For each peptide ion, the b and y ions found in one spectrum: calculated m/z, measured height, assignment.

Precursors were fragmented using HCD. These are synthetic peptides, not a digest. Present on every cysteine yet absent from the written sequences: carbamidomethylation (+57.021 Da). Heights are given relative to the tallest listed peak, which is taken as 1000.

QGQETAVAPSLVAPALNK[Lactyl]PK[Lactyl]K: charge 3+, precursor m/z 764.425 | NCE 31
1039.61 1000 y(8)
147.11 558 y(1)
520.31 448 y(8)^2
444.28 398 y(3)
714.34 292 b(7)
785.38 289 b(8)
1110.65 271 y(9)
644.40 169 y(4)
758.44 159 y(5)
347.23 158 y(2)
1082.55 155 b(11)
871.52 151 y(6)
969.46 104 b(10)
942.56 86 y(7)
615.27 86 b(6)
1209.72 75 y(10)
186.09 62 b(2)
443.19 44 b(4)
924.50 43 b(18)^2
555.83 41 y(9)^2
471.78 32 y(7)^2
1252.65 21 b(13)
989.56 19 y(18)^2
882.43 12 b(9)
544.24 7 b(5)
1181.62 7 b(12)

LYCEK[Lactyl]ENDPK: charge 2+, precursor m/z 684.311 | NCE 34
244.17 1000 y(2)
147.11 242 y(1)
931.44 239 y(7)
802.39 188 y(6)
602.28 134 y(5)
277.15 129 b(2)
473.24 71 y(4)
359.19 44 y(3)
383.68 18 b(5)^2

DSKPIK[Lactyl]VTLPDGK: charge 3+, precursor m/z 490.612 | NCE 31
416.21 1000 y(4)
204.13 671 y(2)
630.35 324 y(6)
147.11 276 y(1)
529.30 257 y(5)
729.41 236 y(7)
541.30 178 b(5)
371.21 158 b(6)^2
741.41 138 b(6)
319.16 127 y(3)
331.16 115 b(3)
634.38 105 y(11)^2
203.07 89 b(2)
166.08 43 b(3)^2
840.48 35 b(7)
420.74 32 b(7)^2
428.21 32 b(4)
365.21 30 y(7)^2
208.61 30 y(4)^2
941.53 26 b(8)
662.36 12 b(12)^2
265.15 11 y(5)^2
929.53 11 y(8)
570.34 7 y(10)^2
271.15 5 b(5)^2
465.27 4 y(8)^2

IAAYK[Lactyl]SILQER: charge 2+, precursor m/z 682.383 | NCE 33
745.42 1000 y(6)
945.54 554 y(7)
1179.64 406 y(9)
185.13 379 b(2)
1108.60 343 y(8)
545.30 243 y(4)
256.17 228 b(3)
658.39 177 y(5)
1250.67 161 y(10)
432.22 155 y(3)
175.12 85 y(1)
554.80 77 y(8)^2
473.27 61 y(7)^2
304.16 59 y(2)
310.18 58 b(5)^2
590.32 40 y(9)^2
419.23 17 b(4)
819.46 5 b(7)

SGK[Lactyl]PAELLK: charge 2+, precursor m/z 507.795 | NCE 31
670.41 1000 y(6)
345.18 588 b(3)
435.77 110 y(7)^2
147.11 99 y(1)
373.28 64 y(3)
145.06 58 b(2)
260.20 53 y(2)
335.71 44 y(6)^2
573.36 37 y(5)
870.53 28 y(7)
502.32 23 y(4)
755.39 11 b(7)
464.28 11 y(8)^2
642.31 8 b(6)
442.23 8 b(4)
257.14 6 b(5)^2
927.55 4 y(8)
868.48 2 b(8)
513.27 1 b(5)

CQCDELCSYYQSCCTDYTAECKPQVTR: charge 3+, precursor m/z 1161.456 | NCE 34
600.35 1000 y(5)
289.10 452 b(2)
175.12 384 y(1)
888.47 301 y(7)
1088.55 257 y(9)
728.44 248 y(6)
693.20 229 b(5)
564.15 225 b(4)
276.17 210 y(2)

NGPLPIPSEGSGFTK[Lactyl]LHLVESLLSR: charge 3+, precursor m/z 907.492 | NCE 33
1065.07 1000 y(19)^2
269.12 495 b(3)
1053.61 285 y(9)
916.55 161 y(8)
1170.13 150 y(21)^2
803.46 144 y(7)
1166.69 130 y(10)
704.39 112 y(6)
908.50 103 y(16)^2
1016.54 91 y(18)^2
382.21 89 b(4)
1467.85 77 y(12)
575.35 72 y(5)
1366.81 59 y(11)
973.02 58 y(17)^2
479.26 49 b(5)
1121.61 46 y(20)^2
592.35 44 b(6)
175.12 42 y(1)
836.48 39 y(14)^2
262.15 35 y(2)
1671.94 34 y(14)
375.24 33 y(3)
172.07 31 b(2)
879.99 28 y(15)^2
1816.00 26 y(16)
1614.92 21 y(13)
734.43 20 y(12)^2
1554.78 17 b(15)
527.31 17 y(9)^2
488.32 17 y(4)
1758.97 15 y(15)
807.96 14 y(13)^2
683.91 12 y(11)^2
1226.68 11 y(22)^2
1049.53 9 b(11)
1945.04 6 y(17)
583.85 6 y(10)^2
1009.04 5 b(19)^2
777.89 3 b(15)^2

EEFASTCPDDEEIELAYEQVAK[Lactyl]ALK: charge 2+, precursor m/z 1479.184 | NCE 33
1121.62 1000 y(9)
331.23 917 y(3)
602.39 841 y(5)
259.09 767 b(2)
406.16 732 b(3)
531.35 703 y(4)
1192.66 687 y(10)
958.56 608 y(8)
1434.78 594 y(12)
701.46 589 y(6)
1305.74 512 y(11)
829.51 430 y(7)

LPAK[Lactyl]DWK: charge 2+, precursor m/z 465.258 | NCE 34
333.19 1000 y(2)
408.72 779 y(6)^2
719.37 751 y(5)
816.43 702 y(6)
147.11 375 y(1)
648.34 297 y(4)
448.22 177 y(3)
211.14 123 b(2)
597.32 122 b(5)
282.18 44 b(3)
482.30 27 b(4)

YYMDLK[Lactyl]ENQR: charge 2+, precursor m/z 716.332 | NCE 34
1105.53 1000 y(8)
974.49 685 y(7)
859.46 557 y(6)
746.38 503 y(5)
175.12 420 y(1)
327.13 372 b(2)
546.26 367 y(4)
417.22 224 y(3)
1268.59 121 y(9)
303.18 62 y(2)
573.20 58 b(4)
458.17 45 b(3)

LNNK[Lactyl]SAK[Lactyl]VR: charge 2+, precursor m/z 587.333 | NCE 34
632.37 1000 y(5)
946.53 553 y(7)
832.49 345 y(6)
545.34 317 y(4)
228.13 218 b(2)
175.12 191 y(1)
474.30 150 y(3)
1060.57 132 y(8)
274.19 125 y(2)
315.17 95 b(5)^2
342.18 73 b(3)
542.29 46 b(4)
473.77 42 y(7)^2
416.75 33 y(6)^2
530.79 22 y(8)^2
629.33 3 b(5)